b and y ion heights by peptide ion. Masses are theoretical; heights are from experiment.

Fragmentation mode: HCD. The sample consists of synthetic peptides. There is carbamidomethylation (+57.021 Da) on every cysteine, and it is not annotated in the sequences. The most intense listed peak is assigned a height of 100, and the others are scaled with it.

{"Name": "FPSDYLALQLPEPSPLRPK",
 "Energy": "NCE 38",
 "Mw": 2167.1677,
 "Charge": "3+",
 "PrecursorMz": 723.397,
 "mz": [147.113, 244.166, 245.128, 305.705, 332.160, 397.748, 447.187, 510.795, 610.251, 610.404, 697.436, 723.335, 794.372, 794.488, 907.456, 923.531, 1020.584, 1035.515, 1133.668, 1261.726, 1374.810],
 "intensity": [8, 9, 9, 8, 8, 13, 23, 3, 17, 21, 9, 100, 17, 78, 10, 7, 85, 7, 8, 5, 3],
 "ion": ["y(1)", "y(2)", "b(2)", "y(5)²⁺", "b(3)", "y(7)²⁺", "b(4)", "y(9)²⁺", "b(5)", "y(5)", "y(6)", "b(6)", "b(7)", "y(7)", "b(8)", "y(8)", "y(9)", "b(9)", "y(10)", "y(11)", "y(12)"]}

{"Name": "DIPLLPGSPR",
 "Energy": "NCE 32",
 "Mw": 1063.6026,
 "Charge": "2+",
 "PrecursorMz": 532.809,
 "mz": [175.119, 229.118, 257.143, 272.172, 313.685, 326.171, 359.204, 416.225, 418.753, 439.255, 513.278, 552.339, 626.362, 739.446, 836.499],
 "intensity": [1, 4, 4, 1, 5, 6, 1, 2, 31, 7, 100, 2, 28, 8, 25],
 "ion": ["y(1)", "b(2)", "y(5)²⁺", "y(2)", "y(6)²⁺", "b(3)", "y(3)", "y(4)", "y(8)²⁺", "b(4)", "y(5)", "b(5)", "y(6)", "y(7)", "y(8)"]}

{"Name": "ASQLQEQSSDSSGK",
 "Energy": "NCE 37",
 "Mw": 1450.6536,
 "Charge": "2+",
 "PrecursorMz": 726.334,
 "mz": [147.113, 159.076, 204.134, 287.135, 291.166, 378.198, 400.219, 493.225, 580.257, 667.289, 795.348, 924.391, 1052.449, 1165.533],
 "intensity": [18, 14, 37, 52, 67, 100, 25, 26, 31, 41, 51, 69, 28, 29],
 "ion": ["y(1)", "b(2)", "y(2)", "b(3)", "y(3)", "y(4)", "b(4)", "y(5)", "y(6)", "y(7)", "y(8)", "y(9)", "y(10)", "y(11)"]}

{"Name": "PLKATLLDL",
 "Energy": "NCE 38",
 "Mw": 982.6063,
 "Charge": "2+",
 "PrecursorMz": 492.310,
 "mz": [132.102, 211.144, 247.129, 312.708, 339.239, 410.276, 426.763, 511.324, 624.408, 737.492, 773.477, 852.519, 886.561],
 "intensity": [96, 32, 100, 6, 33, 28, 6, 21, 53, 12, 7, 8, 5],
 "ion": ["y(1)", "b(2)", "y(2)", "b(6)²⁺", "b(3)", "b(4)", "b(8)²⁺", "b(5)", "b(6)", "b(7)", "y(7)", "b(8)", "y(8)"]}

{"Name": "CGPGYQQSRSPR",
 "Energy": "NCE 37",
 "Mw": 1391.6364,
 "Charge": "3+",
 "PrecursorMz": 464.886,
 "mz": [175.119, 218.059, 272.172, 359.204, 365.701, 429.731, 511.262, 539.773, 588.299, 616.810],
 "intensity": [71, 7, 6, 8, 7, 9, 46, 100, 68, 35],
 "ion": ["y(1)", "b(2)", "y(2)", "y(3)", "y(6)²⁺", "y(7)²⁺", "y(8)²⁺", "y(9)²⁺", "y(10)²⁺", "y(11)²⁺"]}

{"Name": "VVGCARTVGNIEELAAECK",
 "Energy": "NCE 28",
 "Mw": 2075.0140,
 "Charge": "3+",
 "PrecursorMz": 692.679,
 "mz": [147.113, 199.144, 256.166, 307.143, 346.176, 372.695, 416.196, 422.229, 436.186, 450.740, 475.218, 487.233, 507.223, 507.761, 531.760, 564.303, 578.260, 628.824, 643.334, 691.344, 693.346, 744.382, 749.888, 795.401, 820.387, 830.920, 843.451, 900.472, 910.935, 939.446, 949.430, 988.980, 1014.515, 1062.514, 1127.599, 1233.578, 1256.642, 1385.684],
 "intensity": [2, 23, 2, 11, 1, 1, 1, 1, 6, 1, 1, 1, 15, 12, 1, 7, 24, 5, 1, 16, 23, 3, 1, 2, 21, 5, 4, 4, 4, 100, 24, 13, 15, 3, 4, 2, 2, 2],
 "ion": ["y(1)", "b(2)", "b(3)", "y(2)", "y(6)²⁺", "b(7)²⁺", "b(4)", "b(8)²⁺", "y(3)", "b(9)²⁺", "y(8)²⁺", "b(5)", "y(4)", "b(10)²⁺", "y(9)²⁺", "b(11)²⁺", "y(5)", "b(12)²⁺", "b(6)", "y(6)", "b(13)²⁺", "b(7)", "b(14)²⁺", "y(14)²⁺", "y(7)", "y(15)²⁺", "b(8)", "b(9)", "y(16)²⁺", "y(17)²⁺", "y(8)", "y(18)²⁺", "b(10)", "y(9)", "b(11)", "y(11)", "b(12)", "b(13)"]}

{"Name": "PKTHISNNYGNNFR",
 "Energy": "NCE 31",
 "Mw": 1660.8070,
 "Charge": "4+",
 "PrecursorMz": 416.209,
 "mz": [175.119, 226.155, 232.634, 275.640, 289.176, 322.187, 327.203, 332.692, 389.714, 436.230, 446.735, 464.262, 528.267, 550.273, 556.778, 577.346, 607.295, 664.378, 668.313, 778.421, 892.464],
 "intensity": [19, 6, 3, 1, 5, 19, 1, 4, 28, 31, 100, 8, 1, 42, 1, 8, 79, 4, 3, 7, 3],
 "ion": ["y(1)", "b(2)", "b(4)²⁺", "y(4)²⁺", "b(5)²⁺", "y(2)", "b(3)", "b(6)²⁺", "b(7)²⁺", "y(3)", "b(8)²⁺", "b(4)", "b(9)²⁺", "y(4)", "b(10)²⁺", "b(5)", "y(5)", "b(6)", "y(11)²⁺", "b(7)", "b(8)"]}

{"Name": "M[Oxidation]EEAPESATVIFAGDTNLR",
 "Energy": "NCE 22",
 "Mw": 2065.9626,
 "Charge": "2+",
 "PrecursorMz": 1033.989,
 "mz": [175.119, 277.085, 288.203, 406.128, 477.165, 503.294, 675.342, 746.379, 747.383, 790.292, 795.910, 831.428, 861.329, 893.448, 962.377, 1006.532, 1061.446, 1105.600, 1174.530, 1206.648, 1590.812],
 "intensity": [14, 40, 7, 46, 100, 12, 37, 32, 23, 8, 13, 11, 18, 83, 9, 72, 24, 11, 23, 24, 49],
 "ion": ["y(1)", "b(2)", "y(2)", "b(3)", "b(4)", "y(4)", "y(6)", "y(7)", "y(14)²⁺", "b(7)", "y(15)²⁺", "y(16)²⁺", "b(8)", "y(8)", "b(9)", "y(9)", "b(10)", "y(10)", "b(11)", "y(11)", "y(15)"]}